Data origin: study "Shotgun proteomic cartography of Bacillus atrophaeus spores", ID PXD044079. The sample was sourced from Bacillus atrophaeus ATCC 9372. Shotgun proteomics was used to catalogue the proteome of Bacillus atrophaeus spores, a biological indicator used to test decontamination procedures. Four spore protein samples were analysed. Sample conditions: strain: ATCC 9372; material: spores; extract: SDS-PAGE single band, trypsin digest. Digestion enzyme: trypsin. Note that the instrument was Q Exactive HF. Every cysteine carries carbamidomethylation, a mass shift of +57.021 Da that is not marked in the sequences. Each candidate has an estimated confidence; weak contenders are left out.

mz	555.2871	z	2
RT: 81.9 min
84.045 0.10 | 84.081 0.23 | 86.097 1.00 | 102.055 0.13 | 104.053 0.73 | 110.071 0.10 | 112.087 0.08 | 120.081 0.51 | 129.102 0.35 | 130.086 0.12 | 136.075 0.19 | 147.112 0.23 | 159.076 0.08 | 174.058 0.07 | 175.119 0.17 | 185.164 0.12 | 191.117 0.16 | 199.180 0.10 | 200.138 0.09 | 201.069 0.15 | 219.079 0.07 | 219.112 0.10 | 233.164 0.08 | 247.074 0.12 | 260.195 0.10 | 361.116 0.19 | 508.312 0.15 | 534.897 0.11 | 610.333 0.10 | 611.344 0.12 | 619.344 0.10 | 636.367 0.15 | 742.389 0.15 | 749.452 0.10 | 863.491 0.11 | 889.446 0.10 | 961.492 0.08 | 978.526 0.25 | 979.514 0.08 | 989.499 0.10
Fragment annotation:
86.097  imm. L/I
104.053  imm. M
120.081  imm. F
129.102  y1-H2O
978.526  y8
84.081  imm. K-NH3
147.112  y1
361.116  b3
508.312  y4
636.367  y5
130.086  y1-NH3
247.074  b2
863.491  y7
260.195  y2
619.344  y5-NH3
84.045  imm. Q-NH3
749.452  y6
961.492  y8-NH3
219.079  a2
Peptide: MDNIQTFIK (99%)
Elemental formula: C49H80N12O15S | Monoisotopic mass: 1108.5587 Da | Error: +0.9 ppm | Explained intensity: 66% | Cleavages seen: 7 of 8 | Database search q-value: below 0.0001 | Source protein: Transcription-repair-coupling factor (mfd, A0ABN3ZH94)